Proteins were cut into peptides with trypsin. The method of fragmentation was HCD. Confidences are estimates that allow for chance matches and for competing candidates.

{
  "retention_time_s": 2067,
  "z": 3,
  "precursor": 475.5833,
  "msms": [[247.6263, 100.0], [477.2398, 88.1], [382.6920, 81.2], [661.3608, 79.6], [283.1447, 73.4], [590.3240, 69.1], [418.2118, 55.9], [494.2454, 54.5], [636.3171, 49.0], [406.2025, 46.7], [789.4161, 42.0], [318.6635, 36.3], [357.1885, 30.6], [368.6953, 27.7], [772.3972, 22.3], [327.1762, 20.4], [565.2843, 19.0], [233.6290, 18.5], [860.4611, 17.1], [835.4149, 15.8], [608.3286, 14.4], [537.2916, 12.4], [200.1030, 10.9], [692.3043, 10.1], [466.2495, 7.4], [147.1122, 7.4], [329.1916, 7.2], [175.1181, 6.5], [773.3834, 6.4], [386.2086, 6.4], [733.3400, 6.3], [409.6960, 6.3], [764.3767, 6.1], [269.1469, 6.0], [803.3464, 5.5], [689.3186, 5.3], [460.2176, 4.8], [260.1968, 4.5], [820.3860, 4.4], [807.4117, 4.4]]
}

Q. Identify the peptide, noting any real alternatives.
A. {"RAEHAAQALASGSR": 0.99}

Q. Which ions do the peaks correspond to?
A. 247.6263 (b4++), 477.2398 (y5), 382.6920 (b7++), 661.3608 (y7), 283.1447 (b5++), 590.3240 (y6), 418.2118 (b8++), 494.2454 (b4), 636.3171 (b6), 406.2025 (y4), 789.4161 (y8), 318.6635 (b6++), 357.1885 (b3), 772.3972 (y8-NH3), 565.2843 (b5), 860.4611 (y9), 835.4149 (b8), 608.3286 (a6), 537.2916 (a5), 200.1030 (AQ internal), 466.2495 (y10++), 329.1916 (a3), 175.1181 (y1), 386.2086 (y8-H2O++), 409.6960 (b8-NH3++), 764.3767 (b7), 460.2176 (y5-NH3)

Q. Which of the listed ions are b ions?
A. b3, b4, b5, b6, b7 and b8.